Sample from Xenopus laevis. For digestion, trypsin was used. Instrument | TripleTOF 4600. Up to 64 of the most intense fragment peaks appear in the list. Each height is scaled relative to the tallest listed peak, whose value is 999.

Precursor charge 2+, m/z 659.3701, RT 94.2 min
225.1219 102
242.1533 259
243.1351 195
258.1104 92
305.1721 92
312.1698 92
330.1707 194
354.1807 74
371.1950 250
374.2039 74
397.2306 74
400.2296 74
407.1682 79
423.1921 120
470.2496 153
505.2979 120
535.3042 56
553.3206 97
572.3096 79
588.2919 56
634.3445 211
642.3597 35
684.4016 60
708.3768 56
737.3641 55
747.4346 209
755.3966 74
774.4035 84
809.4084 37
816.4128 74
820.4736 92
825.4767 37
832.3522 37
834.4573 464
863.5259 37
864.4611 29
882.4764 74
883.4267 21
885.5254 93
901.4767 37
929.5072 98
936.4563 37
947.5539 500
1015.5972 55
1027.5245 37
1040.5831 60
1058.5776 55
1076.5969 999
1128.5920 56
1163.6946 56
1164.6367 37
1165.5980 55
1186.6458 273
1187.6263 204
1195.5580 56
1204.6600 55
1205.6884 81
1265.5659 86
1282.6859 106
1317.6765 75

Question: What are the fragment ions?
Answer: {"634.3445": "y6", "747.4346": "y7 +L", "947.5539": "y9 +LS", "1076.5969": "y10 +E", "1204.6600": "y11 +Q", "242.1533": "b2 +IQ", "371.1950": "b3 +E", "684.4016": "b6 +LSL", "374.2039": "y4-H2O", "1058.5776": "y10-H2O", "1186.6458": "y11-H2O", "1187.6263": "y11-NH3", "243.1351": "EL internal", "258.1104": "QE internal", "330.1707": "ELS internal"}

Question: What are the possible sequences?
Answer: IQELSLELSASK
Certainty: 99%

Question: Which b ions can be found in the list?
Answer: b2, b3 and b6.

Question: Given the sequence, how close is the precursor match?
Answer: m/z (calc) = 659.3666; error = +5.2 ppm.

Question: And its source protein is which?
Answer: Peroxisomal membrane protein PEX14 (XELAEV_18035185mg, A0A974HBV0), residues 198 to 209 (not unique: other genes encoding it, 2).